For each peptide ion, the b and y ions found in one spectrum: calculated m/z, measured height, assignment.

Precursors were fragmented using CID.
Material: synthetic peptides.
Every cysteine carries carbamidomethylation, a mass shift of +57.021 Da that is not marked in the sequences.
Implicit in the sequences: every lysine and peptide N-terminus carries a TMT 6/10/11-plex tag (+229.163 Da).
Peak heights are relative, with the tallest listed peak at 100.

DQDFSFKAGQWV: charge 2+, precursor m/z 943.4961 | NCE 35
[
peak(345.197, 14) (b1)
peak(473.256, 9) (b2)
peak(588.283, 85) (b3)
peak(649.858, 7) (y9(2+))
peak(663.858, 32) (b7(2+))
peak(699.377, 41) (b8(2+))
peak(707.372, 3) (y10(2+))
peak(727.888, 18) (b9(2+))
peak(735.351, 12) (b4)
peak(791.917, 100) (b10(2+))
peak(822.383, 11) (b5)
peak(884.957, 38) (b11(2+))
peak(917.541, 13) (y6)
peak(969.452, 9) (b6)
peak(1064.609, 12) (y7)
peak(1151.641, 17) (y8)
peak(1298.709, 62) (y9)
peak(1326.709, 7) (b7)
peak(1397.747, 5) (b8)
peak(1413.736, 7) (y10)
peak(1454.768, 4) (b9)
peak(1541.795, 12) (y11)
peak(1582.827, 2) (b10)
]

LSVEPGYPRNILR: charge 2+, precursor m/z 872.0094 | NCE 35
[
peak(343.254, 12) (b1)
peak(401.287, 4) (y3)
peak(430.286, 8) (b2)
peak(494.788, 1) (y8(2+))
peak(515.330, 8) (y4)
peak(529.355, 21) (b3)
peak(543.314, 22) (y9(2+))
peak(607.836, 2) (y10(2+))
peak(614.848, 5) (b9(2+))
peak(657.370, 15) (y11(2+))
peak(658.397, 100) (b4)
peak(671.431, 6) (y5)
peak(700.886, 7) (y12(2+))
peak(728.411, 3) (b11(2+))
peak(755.450, 5) (b5)
peak(768.484, 15) (y6)
peak(784.954, 24) (b12(2+))
peak(812.472, 12) (b6)
peak(931.547, 3) (y7)
peak(975.535, 13) (b7)
peak(1085.621, 92) (y9)
peak(1214.664, 7) (y10)
peak(1342.732, 3) (b10)
peak(1400.765, 6) (y12)
peak(1455.816, 3) (b11)
peak(1568.900, 31) (b12)
]

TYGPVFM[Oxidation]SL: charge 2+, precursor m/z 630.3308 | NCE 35
[
peak(219.134, 8) (y2)
peak(366.169, 15) (y3)
peak(494.281, 15) (b2)
peak(513.238, 38) (y4)
peak(551.303, 8) (b3)
peak(612.306, 100) (y5)
peak(747.424, 62) (b5)
peak(766.380, 8) (y7)
peak(894.492, 31) (b6)
peak(1041.528, 23) (b7)
]

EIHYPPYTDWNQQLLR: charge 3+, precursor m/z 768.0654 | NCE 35
[
peak(288.203, 3) (y2)
peak(305.182, 7) (b3(2+))
peak(359.213, 12) (b1)
peak(386.713, 18) (b4(2+))
peak(401.287, 5) (y3)
peak(435.240, 11) (b5(2+))
peak(472.297, 21) (b2)
peak(479.267, 1) (y7(2+))
peak(529.346, 7) (y4)
peak(536.780, 1) (y8(2+))
peak(565.298, 13) (b7(2+))
peak(587.304, 1) (y9(2+))
peak(609.356, 100) (b3)
peak(615.821, 3) (b8(2+))
peak(657.404, 10) (y5)
peak(668.836, 1) (y10(2+))
peak(673.335, 31) (b9(2+))
peak(717.362, 33) (y11(2+))
peak(771.447, 12) (y6)
peak(772.419, 72) (b4)
peak(823.396, 8) (b11(2+))
peak(847.420, 35) (y13(2+))
peak(869.472, 2) (b5)
peak(887.425, 9) (b12(2+))
peak(951.455, 9) (b13(2+))
peak(957.526, 46) (y7)
peak(972.492, 5) (y15(2+))
peak(1007.997, 12) (b14(2+))
peak(1064.539, 11) (b15(2+))
peak(1072.553, 24) (y8)
peak(1129.588, 3) (b7)
peak(1173.601, 29) (y9)
peak(1336.664, 11) (y10)
peak(1433.717, 21) (y11)
peak(1530.770, 8) (y12)
peak(1531.742, 6) (b10)
]